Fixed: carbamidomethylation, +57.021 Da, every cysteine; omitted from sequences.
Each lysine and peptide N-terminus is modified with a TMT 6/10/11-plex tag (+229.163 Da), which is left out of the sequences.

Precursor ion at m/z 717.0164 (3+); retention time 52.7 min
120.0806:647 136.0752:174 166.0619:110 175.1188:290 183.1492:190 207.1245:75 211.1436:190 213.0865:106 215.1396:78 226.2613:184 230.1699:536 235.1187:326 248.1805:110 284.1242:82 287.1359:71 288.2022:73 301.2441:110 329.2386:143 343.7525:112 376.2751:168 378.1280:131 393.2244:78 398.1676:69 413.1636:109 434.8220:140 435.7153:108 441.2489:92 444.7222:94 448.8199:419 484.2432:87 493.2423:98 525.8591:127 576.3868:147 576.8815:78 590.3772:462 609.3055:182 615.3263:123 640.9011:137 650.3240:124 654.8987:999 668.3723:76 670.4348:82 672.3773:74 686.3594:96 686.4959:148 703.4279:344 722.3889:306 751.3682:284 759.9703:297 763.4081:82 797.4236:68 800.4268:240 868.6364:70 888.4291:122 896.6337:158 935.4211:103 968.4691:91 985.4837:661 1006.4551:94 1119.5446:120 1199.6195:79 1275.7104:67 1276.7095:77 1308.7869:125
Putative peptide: QQEANETLAEMEEELR (fairly high, 90%)
Modified residues: only the fixed ones
Calculated mass: 2148.0208 Da
Intensity explained: 13%
Backbone bonds with an ion: 7 of 15
Residues whose order the peaks leave open: Q1-E3, N5-T7, E10-E14
Assignments: 175.1188 (y1), 230.1699 (tag ion), 288.2022 (y2), 615.3263 (b3), 686.3594 (b4), 935.4211 (y7), 1006.4551 (y8), 1119.5446 (y9)

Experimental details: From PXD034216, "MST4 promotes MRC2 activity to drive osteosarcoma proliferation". The analysed material came from Homo sapiens. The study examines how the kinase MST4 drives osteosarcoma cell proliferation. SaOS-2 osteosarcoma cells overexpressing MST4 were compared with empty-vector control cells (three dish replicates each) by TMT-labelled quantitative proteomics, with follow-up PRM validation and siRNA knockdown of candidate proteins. Sample details: strain: SaOS-2; material: osteosarcoma cells; tmt mix: MST4 overexpression and empty vector control, three replicates each. Enzymatic digestion was performed using trypsin. Instrument and fragmentation method: Orbitrap Fusion, HCD.